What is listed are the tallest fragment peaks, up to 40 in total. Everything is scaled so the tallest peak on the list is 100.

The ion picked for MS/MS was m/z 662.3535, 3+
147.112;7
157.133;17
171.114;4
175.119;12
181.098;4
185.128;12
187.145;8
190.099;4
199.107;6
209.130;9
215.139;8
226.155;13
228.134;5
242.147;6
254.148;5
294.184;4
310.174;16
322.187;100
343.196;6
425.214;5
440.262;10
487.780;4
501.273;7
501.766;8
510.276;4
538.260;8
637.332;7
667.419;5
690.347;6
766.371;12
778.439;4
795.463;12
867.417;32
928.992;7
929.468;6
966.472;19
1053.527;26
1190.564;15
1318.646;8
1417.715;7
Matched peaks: 171.114 [int(PT-CO)]; 175.119 [y1]; 181.098 [int(PT-H2O)]; 187.145 [int(TI-CO)]; 199.107 [int(PT)]; 209.130 [b2-NH3]; 215.139 [int(TI)]; 226.155 [b2]; 228.134 [int(QV)]; 310.174 [b3-NH3]; 322.187 [y2]; 343.196 [int(TIQ)]; 425.214 [y7-H2O 2+]; 501.273 [b9-H2O 2+]; 501.766 [b9-NH3 2+]; 510.276 [b9 2+]; 538.260 [y4]; 637.332 [y5]; 667.419 [b6]; 766.371 [y6]; 778.439 [b7-NH3]; 795.463 [b7]; 867.417 [y7]; 928.992 [y16 2+]; 966.472 [y8]; 1053.527 [y9]; 1190.564 [y10]; 1318.646 [y11]; 1417.715 [y12]
Candidate peptides:
1. KPTIQVQHSVTEVTDFR: confident
Precursor mass error: +0.4 ppm | Explained intensity: 82% | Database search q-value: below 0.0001 | Source protein: Alpha-galactosidase (aga, A0A0H2ZLX3) | Species: Streptococcus pneumoniae

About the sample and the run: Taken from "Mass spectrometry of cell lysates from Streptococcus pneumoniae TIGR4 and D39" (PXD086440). Species listed for the study: Streptococcus pneumoniae TIGR4 and Streptococcus pneumoniae D39. Filtered lysates separated on Superdex 75 SEC; fractions 4-5 concentrated (10 kDa cutoff), run on 12% SDS-PAGE, Coomassie-stained bands excised and trypsin-digested; LC-MS/MS on Q Exactive HF. The sample: strain: TIGR4; genotype: wild type; material: cell lysate; extract: size-exclusion fractions 4-5, >10 kDa, SDS-PAGE band. Digest: trypsin. Note that the instrument was Q Exactive HF.